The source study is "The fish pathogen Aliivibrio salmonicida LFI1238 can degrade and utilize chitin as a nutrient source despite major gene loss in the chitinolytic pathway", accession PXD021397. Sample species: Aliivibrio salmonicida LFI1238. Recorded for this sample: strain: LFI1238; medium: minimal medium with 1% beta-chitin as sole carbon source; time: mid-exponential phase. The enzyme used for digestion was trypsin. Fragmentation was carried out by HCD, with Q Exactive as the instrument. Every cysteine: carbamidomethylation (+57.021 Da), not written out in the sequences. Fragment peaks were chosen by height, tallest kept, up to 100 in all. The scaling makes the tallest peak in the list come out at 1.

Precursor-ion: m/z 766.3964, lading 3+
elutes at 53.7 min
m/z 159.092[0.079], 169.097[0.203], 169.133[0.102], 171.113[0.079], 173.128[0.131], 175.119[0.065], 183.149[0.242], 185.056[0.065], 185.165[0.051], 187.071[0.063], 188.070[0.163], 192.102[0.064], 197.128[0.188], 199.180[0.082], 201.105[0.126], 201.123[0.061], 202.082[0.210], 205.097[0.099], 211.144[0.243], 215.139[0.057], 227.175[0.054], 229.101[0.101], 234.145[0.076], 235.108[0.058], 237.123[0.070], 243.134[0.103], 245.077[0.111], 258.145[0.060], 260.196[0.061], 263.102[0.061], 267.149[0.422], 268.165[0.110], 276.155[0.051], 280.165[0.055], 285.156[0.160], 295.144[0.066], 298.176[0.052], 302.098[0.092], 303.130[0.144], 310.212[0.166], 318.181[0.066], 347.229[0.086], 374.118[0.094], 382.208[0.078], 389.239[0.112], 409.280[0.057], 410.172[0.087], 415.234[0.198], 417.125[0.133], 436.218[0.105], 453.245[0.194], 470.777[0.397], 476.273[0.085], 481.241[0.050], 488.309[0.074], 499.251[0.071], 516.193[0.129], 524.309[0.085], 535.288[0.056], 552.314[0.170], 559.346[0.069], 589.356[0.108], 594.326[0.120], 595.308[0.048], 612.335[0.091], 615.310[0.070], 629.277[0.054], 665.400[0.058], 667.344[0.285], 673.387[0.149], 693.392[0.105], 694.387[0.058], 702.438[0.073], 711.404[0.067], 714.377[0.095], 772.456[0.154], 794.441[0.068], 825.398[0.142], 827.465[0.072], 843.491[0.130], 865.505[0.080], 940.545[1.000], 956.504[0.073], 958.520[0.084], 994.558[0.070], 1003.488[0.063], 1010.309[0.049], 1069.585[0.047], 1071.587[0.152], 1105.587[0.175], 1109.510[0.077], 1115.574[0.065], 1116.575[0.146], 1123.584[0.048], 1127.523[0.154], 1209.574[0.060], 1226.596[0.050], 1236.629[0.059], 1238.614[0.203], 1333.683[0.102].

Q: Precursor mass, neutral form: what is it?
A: Take the m/z, subtract 1.00728, multiply what remains by 3, and you get 2296.167 Da.

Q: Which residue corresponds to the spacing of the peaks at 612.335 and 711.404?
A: Here the gap is 99.069, a match for valine (V) with its residue mass of 99.068.

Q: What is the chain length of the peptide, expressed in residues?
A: Number of residues: 22.

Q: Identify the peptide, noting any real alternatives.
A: SNTPVIVDGEDVMPAVNAVLEK
Est. probability: 99%

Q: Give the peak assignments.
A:
| m/z | ion |
|---|---|
| 185.056 | b2-NH3 |
| 202.082 | b2 |
| 258.145 | y2-H2O |
| 268.165 | int(PAV) |
| 276.155 | y2 |
| 280.165 | int(TPV-H2O) |
| 285.156 | int(AVN) |
| 298.176 | int(TPV) |
| 302.098 | int(DGE) |
| 303.130 | b3 |
| 310.212 | int(PVI) |
| 382.208 | int(PAVN) |
| 389.239 | y3 |
| 409.280 | int(PVIV) |
| 417.125 | int(DGED) |
| 453.245 | int(PAVNA) |
| 470.777 | y9++ |
| 481.241 | b5-H2O |
| 488.309 | y4 |
| 499.251 | b5 |
| 524.309 | int(PVIVD) |
| 552.314 | int(PAVNAV) |
| 559.346 | y5 |
| 594.326 | b6-H2O |
| 595.308 | b6-NH3 |
| 612.335 | b6 |
| 673.387 | y6 |
| 693.392 | b7-H2O |
| 711.404 | b7 |
| 772.456 | y7 |
| 843.491 | y8 |
| 940.545 | y9 |
| 1071.587 | y10 |
| 1109.510 | b11-H2O |
| 1127.523 | b11 |
| 1209.574 | b12-NH3 |
| 1226.596 | b12 |

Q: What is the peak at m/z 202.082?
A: The peak at m/z 202.082 is the ion b2, which here means the first 2 residues (SN), charge 1+.

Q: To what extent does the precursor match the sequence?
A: Compared with the calculated m/z (766.3946), the error amounts to +2.3 ppm.

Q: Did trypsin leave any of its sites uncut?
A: Missed cleavages: none.

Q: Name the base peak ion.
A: The peak at m/z 940.545 comes from y9, that is, the last 9 residues (PAVNAVLEK), charge 1+.